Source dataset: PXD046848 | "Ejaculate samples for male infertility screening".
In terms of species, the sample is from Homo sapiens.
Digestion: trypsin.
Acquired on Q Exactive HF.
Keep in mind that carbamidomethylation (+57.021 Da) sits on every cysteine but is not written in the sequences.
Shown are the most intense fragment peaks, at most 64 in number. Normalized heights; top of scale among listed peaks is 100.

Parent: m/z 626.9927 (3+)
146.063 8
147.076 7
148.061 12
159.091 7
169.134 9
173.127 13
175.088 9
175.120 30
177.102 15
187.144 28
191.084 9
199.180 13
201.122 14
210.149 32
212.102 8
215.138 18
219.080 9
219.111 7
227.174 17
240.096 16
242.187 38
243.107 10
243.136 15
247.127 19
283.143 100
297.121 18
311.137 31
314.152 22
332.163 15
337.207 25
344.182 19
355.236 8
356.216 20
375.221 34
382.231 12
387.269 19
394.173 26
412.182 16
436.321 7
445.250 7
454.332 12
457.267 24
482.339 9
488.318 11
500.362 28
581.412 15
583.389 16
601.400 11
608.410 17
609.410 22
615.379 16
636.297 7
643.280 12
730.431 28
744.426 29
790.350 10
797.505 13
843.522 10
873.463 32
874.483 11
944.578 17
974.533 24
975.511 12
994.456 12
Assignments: 175.120 y1, 191.084 a2, 219.080 b2, 314.152 b3-H2O, 332.163 b3, 387.269 y3, 445.250 b4, 500.362 y4, 615.379 y5, 744.426 y6, 873.463 y7, 974.533 y8
Candidate: MSLIFANQTEEDILVR - very strong
Mods: none
Monoisotopic mass: 1877.9557 Da
Precursor mass error: +0.3 ppm
Explained intensity: 21%
From protein: NADH-cytochrome b5 reductase 2 (CYB5R2, Q6BCY4)
Location: 179-194
Taxon: Homo sapiens
Order not fixed by the main ion series: M1-S2, F5-Q8, L14-V15